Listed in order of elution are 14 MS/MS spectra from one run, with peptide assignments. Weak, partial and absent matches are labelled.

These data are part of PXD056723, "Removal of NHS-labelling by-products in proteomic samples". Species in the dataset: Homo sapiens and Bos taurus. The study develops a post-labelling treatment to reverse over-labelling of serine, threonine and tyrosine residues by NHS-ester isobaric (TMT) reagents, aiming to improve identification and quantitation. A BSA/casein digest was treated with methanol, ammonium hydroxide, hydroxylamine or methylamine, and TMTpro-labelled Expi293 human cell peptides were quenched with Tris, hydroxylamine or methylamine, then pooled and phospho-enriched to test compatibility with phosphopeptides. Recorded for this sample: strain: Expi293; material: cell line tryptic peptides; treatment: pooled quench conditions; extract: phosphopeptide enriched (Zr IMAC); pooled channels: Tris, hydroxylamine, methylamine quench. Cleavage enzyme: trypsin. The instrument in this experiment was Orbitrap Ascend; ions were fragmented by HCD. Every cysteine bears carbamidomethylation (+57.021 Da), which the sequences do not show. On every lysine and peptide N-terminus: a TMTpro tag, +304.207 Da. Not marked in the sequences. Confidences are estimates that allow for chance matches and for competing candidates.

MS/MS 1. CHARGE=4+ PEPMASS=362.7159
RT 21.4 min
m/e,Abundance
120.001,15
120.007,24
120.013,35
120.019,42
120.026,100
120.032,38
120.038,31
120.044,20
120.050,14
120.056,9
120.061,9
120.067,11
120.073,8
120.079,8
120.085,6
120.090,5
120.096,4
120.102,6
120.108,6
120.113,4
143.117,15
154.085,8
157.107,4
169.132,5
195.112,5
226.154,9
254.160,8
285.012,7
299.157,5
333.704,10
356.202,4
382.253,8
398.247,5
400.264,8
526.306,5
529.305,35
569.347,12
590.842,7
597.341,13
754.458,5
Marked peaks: none made
Suggested sequence: unknown

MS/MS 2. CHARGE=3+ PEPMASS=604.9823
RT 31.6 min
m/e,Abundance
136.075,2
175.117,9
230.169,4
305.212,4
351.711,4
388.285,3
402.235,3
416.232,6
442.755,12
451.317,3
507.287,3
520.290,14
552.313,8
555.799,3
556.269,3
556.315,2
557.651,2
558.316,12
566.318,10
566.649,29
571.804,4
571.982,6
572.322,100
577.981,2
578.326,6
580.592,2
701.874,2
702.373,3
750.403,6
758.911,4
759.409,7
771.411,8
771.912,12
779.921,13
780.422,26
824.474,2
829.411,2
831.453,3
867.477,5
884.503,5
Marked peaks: 136.075 (imm Y); 175.117 (y1); 305.212 (whole tag); 351.711 (b4-H3PO4++); 416.232 (b5-H3PO4++); 442.755 (y7++); 507.287 (y8++); 572.322 (prec-H3PO4+++); 831.453 (b5-H3PO4); 867.477 (y7-NH3); 884.503 (y7)
Suggested sequence: S(ph)ATREPPYRVPR - doubtful; else SAT(ph)REPPYRVPR - doubtful
Too few site-determining ions to place the modification firmly.

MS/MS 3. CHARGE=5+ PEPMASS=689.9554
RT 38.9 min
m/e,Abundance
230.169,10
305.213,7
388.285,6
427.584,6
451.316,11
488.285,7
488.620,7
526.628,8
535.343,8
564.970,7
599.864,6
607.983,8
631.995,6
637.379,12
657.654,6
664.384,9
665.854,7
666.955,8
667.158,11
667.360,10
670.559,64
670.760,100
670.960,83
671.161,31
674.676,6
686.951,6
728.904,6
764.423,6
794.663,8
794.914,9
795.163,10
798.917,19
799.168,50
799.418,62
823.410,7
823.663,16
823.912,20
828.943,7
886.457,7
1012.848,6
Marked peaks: none made
Suggested sequence: none found

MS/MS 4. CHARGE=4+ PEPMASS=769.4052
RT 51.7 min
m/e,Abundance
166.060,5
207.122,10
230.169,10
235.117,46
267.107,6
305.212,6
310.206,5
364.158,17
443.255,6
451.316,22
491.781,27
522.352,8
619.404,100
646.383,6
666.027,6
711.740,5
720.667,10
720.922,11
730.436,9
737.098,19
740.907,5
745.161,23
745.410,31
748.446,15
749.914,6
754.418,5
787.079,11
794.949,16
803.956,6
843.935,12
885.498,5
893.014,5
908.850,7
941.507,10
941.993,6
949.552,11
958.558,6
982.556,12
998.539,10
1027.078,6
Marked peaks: none made
Suggested sequence: unassigned

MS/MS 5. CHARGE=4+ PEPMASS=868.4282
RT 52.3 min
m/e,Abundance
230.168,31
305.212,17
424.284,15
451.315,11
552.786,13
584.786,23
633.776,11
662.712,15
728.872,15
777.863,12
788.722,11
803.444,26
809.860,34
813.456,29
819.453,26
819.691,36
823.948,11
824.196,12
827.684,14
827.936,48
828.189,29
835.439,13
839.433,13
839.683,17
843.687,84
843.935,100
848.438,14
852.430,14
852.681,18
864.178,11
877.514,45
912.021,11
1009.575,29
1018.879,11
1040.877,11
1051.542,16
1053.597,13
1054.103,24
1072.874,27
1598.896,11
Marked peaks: none made
Suggested sequence: not identified

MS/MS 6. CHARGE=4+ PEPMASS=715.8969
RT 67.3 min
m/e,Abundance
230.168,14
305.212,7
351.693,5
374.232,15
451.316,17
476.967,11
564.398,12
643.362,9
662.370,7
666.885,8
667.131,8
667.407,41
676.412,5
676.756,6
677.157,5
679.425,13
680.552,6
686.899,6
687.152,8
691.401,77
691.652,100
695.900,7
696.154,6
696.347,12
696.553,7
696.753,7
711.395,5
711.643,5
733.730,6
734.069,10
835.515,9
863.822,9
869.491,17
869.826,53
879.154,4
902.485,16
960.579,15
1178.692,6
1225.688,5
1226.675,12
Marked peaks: 305.212 (whole tag); 451.316 (y1); 564.398 (y2); 679.425 (y3); 691.401 (prec-H3PO4++++); 691.652 (prec-H3PO4++++ 13C); 711.395 (prec-H2O++++); 711.643 (prec-NH3++++); 835.515 (y5)
Suggested sequence: S(ph)KGKDSLSDDGVDLK - doubtful; else SKGKDSLS(ph)DDGVDLK - doubtful; else SKGKDS(ph)LSDDGVDLK - doubtful
Too few site-determining ions to place the modification firmly.

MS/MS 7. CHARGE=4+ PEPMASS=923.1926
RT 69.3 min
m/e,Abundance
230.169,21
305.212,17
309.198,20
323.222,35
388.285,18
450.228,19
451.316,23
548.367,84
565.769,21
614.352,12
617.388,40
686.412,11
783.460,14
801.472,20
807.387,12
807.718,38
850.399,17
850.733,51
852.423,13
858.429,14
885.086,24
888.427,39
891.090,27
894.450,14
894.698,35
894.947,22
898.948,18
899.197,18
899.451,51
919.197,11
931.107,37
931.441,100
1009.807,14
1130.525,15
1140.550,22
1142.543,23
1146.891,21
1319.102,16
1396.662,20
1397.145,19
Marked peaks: none made
Suggested sequence: not identified

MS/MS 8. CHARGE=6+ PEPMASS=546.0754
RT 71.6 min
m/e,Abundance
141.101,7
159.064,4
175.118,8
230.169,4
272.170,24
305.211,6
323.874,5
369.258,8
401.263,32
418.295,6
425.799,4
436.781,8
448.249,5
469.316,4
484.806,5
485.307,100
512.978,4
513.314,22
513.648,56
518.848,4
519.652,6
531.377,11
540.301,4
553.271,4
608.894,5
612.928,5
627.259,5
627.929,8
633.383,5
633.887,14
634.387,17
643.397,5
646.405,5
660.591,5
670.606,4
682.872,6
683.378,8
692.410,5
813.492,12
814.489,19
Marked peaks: none made
Suggested sequence: unknown

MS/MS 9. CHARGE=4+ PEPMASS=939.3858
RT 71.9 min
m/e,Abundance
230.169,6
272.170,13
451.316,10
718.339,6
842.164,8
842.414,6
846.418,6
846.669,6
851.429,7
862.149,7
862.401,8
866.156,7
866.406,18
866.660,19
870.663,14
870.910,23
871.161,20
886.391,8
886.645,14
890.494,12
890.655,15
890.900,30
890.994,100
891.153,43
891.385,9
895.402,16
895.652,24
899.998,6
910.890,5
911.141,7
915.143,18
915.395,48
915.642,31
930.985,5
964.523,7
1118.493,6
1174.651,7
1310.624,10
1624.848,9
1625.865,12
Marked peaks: none made
Suggested sequence: not identified

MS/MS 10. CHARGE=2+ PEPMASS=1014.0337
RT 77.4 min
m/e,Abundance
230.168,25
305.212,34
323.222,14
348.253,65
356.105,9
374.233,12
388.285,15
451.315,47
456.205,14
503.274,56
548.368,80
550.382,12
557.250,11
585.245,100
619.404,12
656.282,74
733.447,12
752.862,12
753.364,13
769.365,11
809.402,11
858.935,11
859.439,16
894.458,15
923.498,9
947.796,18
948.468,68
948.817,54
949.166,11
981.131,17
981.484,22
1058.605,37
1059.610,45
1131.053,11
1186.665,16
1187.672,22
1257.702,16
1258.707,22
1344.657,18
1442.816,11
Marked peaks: none made
Suggested sequence: not identified

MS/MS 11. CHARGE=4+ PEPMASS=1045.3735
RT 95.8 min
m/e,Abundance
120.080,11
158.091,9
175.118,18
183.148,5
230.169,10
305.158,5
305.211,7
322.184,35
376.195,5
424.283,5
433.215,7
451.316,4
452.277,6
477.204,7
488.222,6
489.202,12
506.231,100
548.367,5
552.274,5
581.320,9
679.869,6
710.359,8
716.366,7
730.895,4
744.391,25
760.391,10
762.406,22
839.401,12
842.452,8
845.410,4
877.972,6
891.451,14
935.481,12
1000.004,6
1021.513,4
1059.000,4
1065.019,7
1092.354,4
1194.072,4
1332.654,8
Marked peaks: none made
Suggested sequence: unknown

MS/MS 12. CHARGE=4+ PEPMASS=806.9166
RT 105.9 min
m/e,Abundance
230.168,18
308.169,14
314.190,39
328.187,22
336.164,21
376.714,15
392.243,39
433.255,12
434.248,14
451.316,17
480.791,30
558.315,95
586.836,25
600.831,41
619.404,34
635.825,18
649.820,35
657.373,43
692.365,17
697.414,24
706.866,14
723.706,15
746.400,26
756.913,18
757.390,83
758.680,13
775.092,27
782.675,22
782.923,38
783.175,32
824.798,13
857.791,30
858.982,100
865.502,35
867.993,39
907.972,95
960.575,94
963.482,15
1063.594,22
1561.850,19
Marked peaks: none made
Suggested sequence: unknown

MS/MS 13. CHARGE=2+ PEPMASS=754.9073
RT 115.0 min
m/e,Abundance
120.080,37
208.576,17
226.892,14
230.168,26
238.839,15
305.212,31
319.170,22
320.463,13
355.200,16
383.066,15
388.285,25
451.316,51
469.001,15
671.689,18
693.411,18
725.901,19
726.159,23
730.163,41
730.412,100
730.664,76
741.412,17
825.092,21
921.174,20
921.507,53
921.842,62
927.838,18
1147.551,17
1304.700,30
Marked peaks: none made
Suggested sequence: unassigned

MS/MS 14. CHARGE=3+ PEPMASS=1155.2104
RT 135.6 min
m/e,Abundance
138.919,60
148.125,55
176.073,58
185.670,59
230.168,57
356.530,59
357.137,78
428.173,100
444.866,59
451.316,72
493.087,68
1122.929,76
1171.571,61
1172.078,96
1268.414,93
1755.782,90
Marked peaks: none made
Suggested sequence: not identified